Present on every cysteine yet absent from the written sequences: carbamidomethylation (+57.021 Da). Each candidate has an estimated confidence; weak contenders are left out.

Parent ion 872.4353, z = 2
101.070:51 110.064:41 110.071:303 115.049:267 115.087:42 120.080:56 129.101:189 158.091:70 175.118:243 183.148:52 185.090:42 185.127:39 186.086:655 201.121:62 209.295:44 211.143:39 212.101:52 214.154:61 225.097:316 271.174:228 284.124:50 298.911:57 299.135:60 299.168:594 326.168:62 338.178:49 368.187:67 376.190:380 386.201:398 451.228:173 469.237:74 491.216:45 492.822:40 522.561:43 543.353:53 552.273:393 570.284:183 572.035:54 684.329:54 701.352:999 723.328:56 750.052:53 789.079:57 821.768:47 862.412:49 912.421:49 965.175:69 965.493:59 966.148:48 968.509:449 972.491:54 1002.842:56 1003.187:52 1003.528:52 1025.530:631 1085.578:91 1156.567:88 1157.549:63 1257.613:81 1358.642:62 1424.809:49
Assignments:
701.35  y6
186.09  b2
1025.53  y10
299.17  b3
968.51  y9
386.20  b4
376.19  y3
115.05  b1
175.12  y1
271.17  a3
570.28  b6-18
1156.57  y11
1257.61  y12
469.24  b5-18
158.09  a2
368.19  b4-18
201.12  int. LS
326.17  int. PLD
684.33  y6-17
212.10  int. GPG
183.15  int. IP-28
912.42  b10-18
491.22  y4
185.13  int. AL
211.14  int. IP
Peptide call: (carb)-AALSTTMGPGIPLDSNR, 90%
Molecular formula: C72H122N22O26S; Monoisotopic mass: 1742.8621 Da; Error: -3.5 ppm; Share of listed intensity explained: 66%; Bond coverage: 12 of 16; Taxon: Streptomyces coelicolor; Observed mass: 1742.856 Da; Order not fixed by the main ion series: P9-I11, P12-L13, S15-N16

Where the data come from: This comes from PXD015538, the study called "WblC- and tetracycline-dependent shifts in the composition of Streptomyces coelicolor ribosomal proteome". Sampled organism(s): Streptomyces coelicolor A3(2). Conditions of this sample: strain: A3(2); material: 70S ribosome fraction; genotype: wblC deletion mutant; treatment: tetracycline; dose: 0.25 µg/ml; time: 2 h. Protease: trypsin. The spectra come from Q Exactive, and fragmentation was by HCD.